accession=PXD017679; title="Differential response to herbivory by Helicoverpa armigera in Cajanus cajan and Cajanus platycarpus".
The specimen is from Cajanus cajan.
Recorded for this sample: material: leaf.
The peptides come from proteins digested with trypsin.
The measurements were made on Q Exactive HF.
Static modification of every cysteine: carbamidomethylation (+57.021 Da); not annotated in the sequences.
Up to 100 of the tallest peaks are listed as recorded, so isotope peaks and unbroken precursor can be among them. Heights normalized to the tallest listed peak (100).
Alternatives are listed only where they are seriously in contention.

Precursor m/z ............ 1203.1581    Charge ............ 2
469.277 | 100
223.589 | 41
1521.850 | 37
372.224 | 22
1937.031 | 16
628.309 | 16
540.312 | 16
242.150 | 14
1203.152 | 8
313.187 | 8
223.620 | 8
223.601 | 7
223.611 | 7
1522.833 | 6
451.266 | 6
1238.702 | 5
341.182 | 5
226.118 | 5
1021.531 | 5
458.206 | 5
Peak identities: int. PQ at 226.118, b3 at 242.150, b4 at 313.187, y3 at 372.224, y4-18 at 451.266, int. AWEA at 458.206, y4 at 469.277, y5 at 540.312, b6 at 628.309, prec^2+ at 1203.152, y14 at 1521.850, b19 at 1937.031
Candidate peptides: {"AAVAWEAGKPLSIETIEVAPPQK": "90%"}
Chemical formula: C110H177N27O33 | Error: +0.6 ppm | Share of listed intensity explained: 75% | Backbone bonds with an ion: 7 of 22 | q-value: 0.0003 | Protein: alcohol dehydrogenase (KK1_020941, A0A151UBN7) | Neutral mass: 2404.302 Da | Residues the ladder does not order: A1-V3, W5-E6, A7-K9, P10-V18, P21-K23